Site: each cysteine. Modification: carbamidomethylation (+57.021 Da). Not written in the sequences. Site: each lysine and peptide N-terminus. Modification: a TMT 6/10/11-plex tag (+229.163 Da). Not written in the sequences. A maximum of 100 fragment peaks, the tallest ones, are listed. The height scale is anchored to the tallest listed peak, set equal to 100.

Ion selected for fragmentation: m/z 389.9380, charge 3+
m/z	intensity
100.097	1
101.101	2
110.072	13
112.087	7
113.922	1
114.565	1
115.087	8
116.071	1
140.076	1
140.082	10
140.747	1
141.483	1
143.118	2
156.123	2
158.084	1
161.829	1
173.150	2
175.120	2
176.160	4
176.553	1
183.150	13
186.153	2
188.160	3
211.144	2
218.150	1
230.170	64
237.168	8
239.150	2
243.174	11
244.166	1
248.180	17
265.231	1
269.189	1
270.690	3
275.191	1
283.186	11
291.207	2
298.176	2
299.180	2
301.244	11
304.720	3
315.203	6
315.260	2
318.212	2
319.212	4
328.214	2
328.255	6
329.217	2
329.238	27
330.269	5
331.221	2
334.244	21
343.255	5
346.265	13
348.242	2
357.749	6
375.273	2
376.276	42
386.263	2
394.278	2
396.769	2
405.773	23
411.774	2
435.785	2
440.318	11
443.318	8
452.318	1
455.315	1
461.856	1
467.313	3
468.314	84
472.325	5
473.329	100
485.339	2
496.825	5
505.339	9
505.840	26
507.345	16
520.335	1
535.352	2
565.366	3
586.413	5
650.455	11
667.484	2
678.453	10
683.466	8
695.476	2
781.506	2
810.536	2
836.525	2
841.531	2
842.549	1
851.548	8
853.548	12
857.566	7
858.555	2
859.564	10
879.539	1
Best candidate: VGVIPPK
Reliability: 0.75
Next best: VGVPIPK (prob. 0.10); anything else (prob. 0.15)
The peaks leave doubt about the order of one residue pair.
Ion assignments, taking the likeliest candidate: 473.329 = y2, 230.170 = cleaved tag, 376.276 = y1, 329.238 = b1, 301.244 = a1, 237.168 = y2++, 683.466 = y4, 386.263 = b2, 455.315 = y2-H2O

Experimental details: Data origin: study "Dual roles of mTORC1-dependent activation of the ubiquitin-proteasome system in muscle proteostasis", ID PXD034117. The sample under study is from Mus musculus. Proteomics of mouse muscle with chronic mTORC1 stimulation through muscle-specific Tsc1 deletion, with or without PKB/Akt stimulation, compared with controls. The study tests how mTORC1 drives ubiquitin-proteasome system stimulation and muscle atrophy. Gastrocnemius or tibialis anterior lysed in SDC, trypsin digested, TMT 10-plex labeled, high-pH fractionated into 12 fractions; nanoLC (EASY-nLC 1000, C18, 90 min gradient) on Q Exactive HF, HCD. The sample: material: skeletal muscle. The peptides come from proteins digested with trypsin. Instrument | Q Exactive HF.